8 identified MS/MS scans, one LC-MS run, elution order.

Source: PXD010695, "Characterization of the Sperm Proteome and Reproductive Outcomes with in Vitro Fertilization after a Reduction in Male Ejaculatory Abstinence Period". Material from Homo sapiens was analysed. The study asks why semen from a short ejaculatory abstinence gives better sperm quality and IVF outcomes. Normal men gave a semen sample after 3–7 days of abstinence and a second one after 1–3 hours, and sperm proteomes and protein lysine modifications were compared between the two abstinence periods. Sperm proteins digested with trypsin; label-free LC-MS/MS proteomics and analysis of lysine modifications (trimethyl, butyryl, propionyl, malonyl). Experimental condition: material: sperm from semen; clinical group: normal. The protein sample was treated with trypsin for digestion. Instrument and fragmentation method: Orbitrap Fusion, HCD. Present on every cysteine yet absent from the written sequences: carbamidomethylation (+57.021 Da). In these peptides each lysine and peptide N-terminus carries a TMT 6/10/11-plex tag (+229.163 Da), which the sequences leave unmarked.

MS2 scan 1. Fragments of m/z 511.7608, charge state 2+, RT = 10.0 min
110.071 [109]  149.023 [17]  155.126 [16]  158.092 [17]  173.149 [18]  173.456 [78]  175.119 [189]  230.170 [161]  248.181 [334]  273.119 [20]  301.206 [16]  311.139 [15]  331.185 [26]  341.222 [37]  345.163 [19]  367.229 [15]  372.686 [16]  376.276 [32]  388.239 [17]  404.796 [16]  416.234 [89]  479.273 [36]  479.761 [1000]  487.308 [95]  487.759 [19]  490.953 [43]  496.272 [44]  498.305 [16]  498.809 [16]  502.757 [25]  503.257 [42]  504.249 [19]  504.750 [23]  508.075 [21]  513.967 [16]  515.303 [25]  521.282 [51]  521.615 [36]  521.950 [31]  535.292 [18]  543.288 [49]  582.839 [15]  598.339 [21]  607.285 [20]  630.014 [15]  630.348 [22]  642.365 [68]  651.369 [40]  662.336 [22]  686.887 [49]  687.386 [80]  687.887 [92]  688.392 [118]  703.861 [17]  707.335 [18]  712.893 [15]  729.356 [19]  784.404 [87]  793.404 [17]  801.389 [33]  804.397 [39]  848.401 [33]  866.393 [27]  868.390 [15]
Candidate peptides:
  ADVM[Oxidation]ADR (confidence 0.95)
Ion assignments:
175.119 y_1
607.285 y_5
301.206 b_1
416.234 b_2
515.303 b_3
662.336 b_4
848.401 b_6
158.092 y_1-17
273.119 y_2-17
543.288 y_5-64
598.339 b_4-64
784.404 b_6-64
388.239 a_2
487.308 a_3
479.761 parent-64^2+
502.757 parent-18^2+
230.170 whole tag

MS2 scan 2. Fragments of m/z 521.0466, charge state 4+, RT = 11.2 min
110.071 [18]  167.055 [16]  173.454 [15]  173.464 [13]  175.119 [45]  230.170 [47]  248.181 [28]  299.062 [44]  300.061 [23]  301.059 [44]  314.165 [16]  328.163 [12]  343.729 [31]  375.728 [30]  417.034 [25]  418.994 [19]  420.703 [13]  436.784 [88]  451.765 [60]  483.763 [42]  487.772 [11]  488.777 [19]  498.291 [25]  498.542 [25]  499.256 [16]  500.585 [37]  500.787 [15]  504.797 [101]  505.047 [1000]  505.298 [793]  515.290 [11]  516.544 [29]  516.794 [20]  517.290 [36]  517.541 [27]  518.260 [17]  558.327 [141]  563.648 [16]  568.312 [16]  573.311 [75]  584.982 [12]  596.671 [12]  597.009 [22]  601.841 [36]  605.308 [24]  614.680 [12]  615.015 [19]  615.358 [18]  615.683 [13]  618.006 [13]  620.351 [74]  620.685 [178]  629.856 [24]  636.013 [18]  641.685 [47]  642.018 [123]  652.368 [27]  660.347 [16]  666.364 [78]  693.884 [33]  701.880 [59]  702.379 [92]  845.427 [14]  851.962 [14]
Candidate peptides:
  VKADQDSEAM[Oxidation]KR (confidence 0.90)
Ion assignments:
175.119 y_1
375.728 y_4^2+
483.763 y_6^2+
605.308 y_8^2+
584.982 y_11^3+
436.784 b_4^2+
558.327 b_6^2+
601.841 b_7^2+
666.364 b_8^2+
701.880 b_9^2+
343.729 y_4-64^2+
451.765 y_6-64^2+
573.311 y_8-64^2+
505.047 parent-64^4+
516.544 parent-18^4+
516.794 parent-17^4+
230.170 whole tag
505.298 parent-64^4+ isotope
702.379 b_9^2+ isotope

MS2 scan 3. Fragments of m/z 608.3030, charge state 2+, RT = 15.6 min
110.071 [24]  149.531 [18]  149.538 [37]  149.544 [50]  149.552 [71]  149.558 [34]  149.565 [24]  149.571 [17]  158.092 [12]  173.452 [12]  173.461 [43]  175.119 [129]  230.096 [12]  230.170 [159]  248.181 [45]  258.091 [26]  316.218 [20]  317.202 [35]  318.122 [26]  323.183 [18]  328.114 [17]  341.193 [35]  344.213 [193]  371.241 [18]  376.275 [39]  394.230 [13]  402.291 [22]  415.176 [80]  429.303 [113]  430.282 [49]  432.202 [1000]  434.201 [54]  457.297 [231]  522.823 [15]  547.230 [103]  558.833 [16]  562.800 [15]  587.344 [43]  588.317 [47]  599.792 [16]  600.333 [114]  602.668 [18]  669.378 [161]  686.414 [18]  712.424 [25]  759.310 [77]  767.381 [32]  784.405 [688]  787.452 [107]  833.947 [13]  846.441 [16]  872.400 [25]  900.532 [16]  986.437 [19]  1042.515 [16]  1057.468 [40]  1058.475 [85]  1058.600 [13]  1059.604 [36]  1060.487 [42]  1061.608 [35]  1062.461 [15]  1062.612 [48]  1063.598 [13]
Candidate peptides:
  NIPDDPCR (confidence 0.98)
Ion assignments:
175.119 y_1
432.202 y_3
547.230 y_4
759.310 y_6
872.400 y_7
344.213 b_1
457.297 b_2
669.378 b_4
784.405 b_5
158.092 y_1-17
318.122 y_2-17
415.176 y_3-17
767.381 b_5-17
316.218 a_1
429.303 a_2
599.792 parent-17^2+
230.096 int. PC-28
258.091 int. PC
328.114 int. PDD
230.170 whole tag

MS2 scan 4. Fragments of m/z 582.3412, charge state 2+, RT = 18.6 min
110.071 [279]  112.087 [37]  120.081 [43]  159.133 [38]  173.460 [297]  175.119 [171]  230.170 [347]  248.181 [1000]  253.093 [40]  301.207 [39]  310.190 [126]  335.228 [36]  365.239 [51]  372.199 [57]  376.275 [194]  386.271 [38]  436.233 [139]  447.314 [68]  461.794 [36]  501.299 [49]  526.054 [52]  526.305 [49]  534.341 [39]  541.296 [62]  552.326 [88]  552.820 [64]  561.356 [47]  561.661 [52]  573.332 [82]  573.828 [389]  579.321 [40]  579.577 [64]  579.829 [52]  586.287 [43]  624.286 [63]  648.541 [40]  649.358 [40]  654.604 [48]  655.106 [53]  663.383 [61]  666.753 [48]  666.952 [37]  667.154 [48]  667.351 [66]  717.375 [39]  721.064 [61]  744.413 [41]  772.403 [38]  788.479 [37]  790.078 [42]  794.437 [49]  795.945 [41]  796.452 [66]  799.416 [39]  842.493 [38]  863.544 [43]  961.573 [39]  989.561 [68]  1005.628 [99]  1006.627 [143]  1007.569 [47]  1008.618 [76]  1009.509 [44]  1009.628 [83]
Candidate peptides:
  RDELVFR (confidence 0.95)
Ion assignments:
175.119 y_1
534.341 y_4
663.383 y_5
386.271 b_1
501.299 b_2
842.493 b_5
989.561 b_6
961.573 a_6
573.332 parent-18^2+
573.828 parent-17^2+
112.087 imm R-17
120.081 imm F
230.170 whole tag

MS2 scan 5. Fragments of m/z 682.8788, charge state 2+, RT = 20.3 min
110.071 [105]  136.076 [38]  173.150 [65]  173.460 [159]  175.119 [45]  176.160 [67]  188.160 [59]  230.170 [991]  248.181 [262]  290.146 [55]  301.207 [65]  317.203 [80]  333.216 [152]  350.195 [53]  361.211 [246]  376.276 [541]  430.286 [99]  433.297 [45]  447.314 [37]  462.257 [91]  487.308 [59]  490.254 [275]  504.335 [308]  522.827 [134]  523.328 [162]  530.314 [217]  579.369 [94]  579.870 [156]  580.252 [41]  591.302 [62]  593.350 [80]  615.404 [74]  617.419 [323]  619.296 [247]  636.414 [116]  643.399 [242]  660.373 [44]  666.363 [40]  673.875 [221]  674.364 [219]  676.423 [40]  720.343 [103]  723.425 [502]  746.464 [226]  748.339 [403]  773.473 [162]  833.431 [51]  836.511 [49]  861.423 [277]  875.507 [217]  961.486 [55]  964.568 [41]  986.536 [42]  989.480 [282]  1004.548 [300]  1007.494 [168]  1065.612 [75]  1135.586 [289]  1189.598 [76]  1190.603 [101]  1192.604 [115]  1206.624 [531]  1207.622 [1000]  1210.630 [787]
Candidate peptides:
  MEEELQK (confidence 0.99)
Ion assignments:
376.276 y_1
504.335 y_2
617.419 y_3
746.464 y_4
875.507 y_5
1004.548 y_6
361.211 b_1
490.254 b_2
619.296 b_3
748.339 b_4
861.423 b_5
989.480 b_6
487.308 y_2-17
986.536 y_6-18
333.216 a_1
462.257 a_2
591.302 a_3
720.343 a_4
833.431 a_5
961.486 a_6
673.875 parent-18^2+
674.364 parent-17^2+
230.170 whole tag
Probably co-isolated: ATQIPSYK, charge 2, m/z 683.41; its peaks: b_3 530.314, b_4 643.399, y_4 723.425, y_5 836.511, y_6 964.568, y_7 1065.612

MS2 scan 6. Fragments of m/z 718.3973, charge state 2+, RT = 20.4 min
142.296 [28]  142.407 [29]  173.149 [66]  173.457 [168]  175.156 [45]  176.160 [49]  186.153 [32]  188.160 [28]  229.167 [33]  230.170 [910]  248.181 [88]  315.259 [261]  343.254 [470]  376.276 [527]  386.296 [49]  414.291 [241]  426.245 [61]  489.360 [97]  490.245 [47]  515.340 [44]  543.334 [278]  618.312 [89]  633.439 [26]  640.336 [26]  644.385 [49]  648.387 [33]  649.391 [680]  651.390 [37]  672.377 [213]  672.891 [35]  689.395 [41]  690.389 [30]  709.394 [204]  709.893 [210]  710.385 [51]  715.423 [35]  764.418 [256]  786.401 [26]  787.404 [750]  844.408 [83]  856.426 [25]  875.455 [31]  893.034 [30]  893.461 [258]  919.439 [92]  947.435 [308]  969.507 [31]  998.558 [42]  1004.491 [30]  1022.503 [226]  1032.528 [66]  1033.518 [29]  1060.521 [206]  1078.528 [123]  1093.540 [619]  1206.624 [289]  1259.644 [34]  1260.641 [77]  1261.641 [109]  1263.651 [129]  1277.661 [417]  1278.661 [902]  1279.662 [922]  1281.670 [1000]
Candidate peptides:
  LAEEDCIK (confidence 0.99)
Ion assignments:
376.276 y_1
489.360 y_2
649.391 y_3
764.418 y_4
893.461 y_5
1022.503 y_6
1093.540 y_7
343.254 b_1
414.291 b_2
543.334 b_3
672.377 b_4
787.404 b_5
947.435 b_6
1060.521 b_7
875.455 y_5-18
1004.491 y_6-18
315.259 a_1
386.296 a_2
515.340 a_3
644.385 a_4
919.439 a_6
1032.528 a_7
709.394 parent-18^2+
230.170 whole tag
709.893 parent-18^2+ isotope

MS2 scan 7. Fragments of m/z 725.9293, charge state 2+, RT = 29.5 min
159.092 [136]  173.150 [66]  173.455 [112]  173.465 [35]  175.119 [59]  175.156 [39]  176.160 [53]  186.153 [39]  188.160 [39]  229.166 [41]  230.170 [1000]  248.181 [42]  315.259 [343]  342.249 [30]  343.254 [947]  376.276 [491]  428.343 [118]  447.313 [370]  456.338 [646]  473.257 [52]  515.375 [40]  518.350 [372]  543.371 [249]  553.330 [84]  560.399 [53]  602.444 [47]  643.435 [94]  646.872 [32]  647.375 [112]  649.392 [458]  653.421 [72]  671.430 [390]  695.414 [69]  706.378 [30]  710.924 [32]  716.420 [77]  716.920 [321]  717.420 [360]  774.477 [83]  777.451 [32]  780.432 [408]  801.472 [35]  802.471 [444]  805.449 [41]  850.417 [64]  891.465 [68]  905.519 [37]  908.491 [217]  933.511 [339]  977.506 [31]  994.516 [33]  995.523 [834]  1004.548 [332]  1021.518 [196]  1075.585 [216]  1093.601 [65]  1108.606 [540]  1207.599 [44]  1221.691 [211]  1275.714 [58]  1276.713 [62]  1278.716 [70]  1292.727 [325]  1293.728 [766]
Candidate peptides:
  LISQMMAAK (confidence 0.99)
Ion assignments:
376.276 y_1
447.313 y_2
518.350 y_3
649.392 y_4
780.432 y_5
908.491 y_6
995.523 y_7
1108.606 y_8
343.254 b_1
456.338 b_2
543.371 b_3
671.430 b_4
802.471 b_5
933.511 b_6
1004.548 b_7
1075.585 b_8
891.465 y_6-17
977.506 y_7-18
653.421 b_4-18
315.259 a_1
428.343 a_2
515.375 a_3
643.435 a_4
774.477 a_5
905.519 a_6
716.920 parent-18^2+
717.420 parent-17^2+
230.170 whole tag

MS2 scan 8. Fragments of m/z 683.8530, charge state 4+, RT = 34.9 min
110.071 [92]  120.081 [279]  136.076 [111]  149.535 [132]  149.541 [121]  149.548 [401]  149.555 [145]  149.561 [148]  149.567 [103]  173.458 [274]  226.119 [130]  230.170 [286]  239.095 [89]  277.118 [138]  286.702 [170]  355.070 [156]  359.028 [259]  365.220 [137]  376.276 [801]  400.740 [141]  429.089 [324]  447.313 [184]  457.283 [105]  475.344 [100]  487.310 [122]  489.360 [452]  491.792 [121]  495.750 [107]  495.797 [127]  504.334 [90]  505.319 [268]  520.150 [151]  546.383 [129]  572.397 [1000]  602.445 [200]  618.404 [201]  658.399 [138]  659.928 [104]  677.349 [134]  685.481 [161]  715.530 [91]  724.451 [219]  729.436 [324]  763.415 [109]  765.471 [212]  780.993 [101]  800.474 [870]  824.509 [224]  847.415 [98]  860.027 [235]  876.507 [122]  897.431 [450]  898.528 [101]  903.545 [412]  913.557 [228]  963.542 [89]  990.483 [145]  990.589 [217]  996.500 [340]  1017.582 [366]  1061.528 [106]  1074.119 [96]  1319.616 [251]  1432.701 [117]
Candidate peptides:
  FNADYGVFEVANDAPQFLEK (confidence 0.90)
Ion assignments:
376.276 y_1
505.319 y_2
618.404 y_3
765.471 y_4
990.589 y_6
495.797 y_6^2+
677.349 b_4
897.431 b_6
996.500 b_7
487.310 y_2-18
876.507 y_5-17
120.081 imm F
136.076 imm Y
230.170 whole tag